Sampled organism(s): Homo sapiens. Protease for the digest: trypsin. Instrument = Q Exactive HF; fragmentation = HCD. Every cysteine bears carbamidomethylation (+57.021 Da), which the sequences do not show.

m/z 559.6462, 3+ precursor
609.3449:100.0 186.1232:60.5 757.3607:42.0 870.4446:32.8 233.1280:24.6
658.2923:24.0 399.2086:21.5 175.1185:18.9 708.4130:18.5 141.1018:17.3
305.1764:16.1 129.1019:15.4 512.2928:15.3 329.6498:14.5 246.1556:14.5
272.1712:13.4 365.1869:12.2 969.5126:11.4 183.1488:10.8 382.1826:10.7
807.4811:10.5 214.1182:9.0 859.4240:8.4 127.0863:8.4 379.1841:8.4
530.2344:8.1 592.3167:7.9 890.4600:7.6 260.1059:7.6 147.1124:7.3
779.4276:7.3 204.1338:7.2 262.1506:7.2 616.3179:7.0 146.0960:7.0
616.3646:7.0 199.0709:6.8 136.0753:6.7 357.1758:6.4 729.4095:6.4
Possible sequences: {"[Delta:H(2)C(2)]-DGPPHQVLVVPLHSR": "highly likely"}
PTMs: an acetaldehyde adduct on the N-terminus; Share of listed intensity explained: 58%; Bonds covered: 11 of 14; Source protein: Pre-rRNA-processing protein TSR1 homolog (TSR1, Q2NL82); Residues: 79-93; Precursor neutral mass: 1675.917 Da; Residues whose order the peaks leave open: D1-G2, P3-H5
Fragment matches:
| m/z | ion |
|---|---|
| 175.1185 | y1 |
| 199.0709 | b2 |
| 262.1506 | y2 |
| 305.1764 | y5²⁺ |
| 329.6498 | b6²⁺ |
| 379.1841 | b7²⁺ |
| 382.1826 | y3-NH3 |
| 399.2086 | y3 |
| 512.2928 | y4 |
| 530.2344 | b5 |
| 592.3167 | y5-NH3 |
| 609.3449 | y5 |
| 658.2923 | b6 |
| 708.4130 | y6 |
| 757.3607 | b7 |
| 807.4811 | y7 |
| 870.4446 | b8 |
| 969.5126 | b9 |